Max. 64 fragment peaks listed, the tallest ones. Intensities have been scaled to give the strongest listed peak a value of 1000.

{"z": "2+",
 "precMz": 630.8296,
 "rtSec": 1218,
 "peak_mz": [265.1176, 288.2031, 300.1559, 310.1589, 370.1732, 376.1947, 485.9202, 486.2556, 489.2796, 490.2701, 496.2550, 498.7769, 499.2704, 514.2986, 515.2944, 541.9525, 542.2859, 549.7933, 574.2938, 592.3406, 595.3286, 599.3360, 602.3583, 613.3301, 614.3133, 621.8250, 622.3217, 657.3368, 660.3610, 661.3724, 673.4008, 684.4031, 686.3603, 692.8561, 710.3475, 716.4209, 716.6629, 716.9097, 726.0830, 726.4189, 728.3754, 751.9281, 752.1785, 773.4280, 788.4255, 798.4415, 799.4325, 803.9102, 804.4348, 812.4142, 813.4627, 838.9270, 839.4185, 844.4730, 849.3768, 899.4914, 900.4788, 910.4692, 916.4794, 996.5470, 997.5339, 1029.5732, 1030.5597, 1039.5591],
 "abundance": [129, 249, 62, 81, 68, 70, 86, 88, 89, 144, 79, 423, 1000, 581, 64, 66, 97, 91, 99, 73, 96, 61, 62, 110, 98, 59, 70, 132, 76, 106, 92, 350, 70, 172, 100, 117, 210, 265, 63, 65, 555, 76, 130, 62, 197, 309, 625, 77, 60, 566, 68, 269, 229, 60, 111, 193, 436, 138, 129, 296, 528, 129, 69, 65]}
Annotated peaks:
b2: 265.1176
y2: 288.2031
int. TPT: 300.1559
int. PTNG: 370.1732
y9^2: 498.7769
y4: 514.2986
precursor-H2O^2: 621.8250
precursor-NH3^2: 622.3217
y6: 684.4031
y7: 798.4415
y8: 899.4914
y9: 996.5470
Candidate sequences:
1. YTPTNGIPELR (firm)
Modifications: none
Theoretical neutral mass: 1259.6510 Da
Backbone bonds with an ion: 6 of 10
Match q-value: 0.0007
Protein match: Aminotransferase (HNV28_29735, A0A7Y4MUB7)

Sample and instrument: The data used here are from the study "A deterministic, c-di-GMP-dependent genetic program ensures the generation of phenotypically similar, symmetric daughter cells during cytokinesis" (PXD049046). Source organism: Myxococcus xanthus. Sample conditions: material: cells; treatment: biotin 100 µM and cephalexin 35 µg/ml; time: 4 h; medium: 1% CTT liquid medium; extract: streptavidin enrichment of biotinylated proteins, on-bead tryptic digest. The protein sample was treated with trypsin for digestion. Spectra were recorded on Orbitrap Exploris 480 using HCD fragmentation.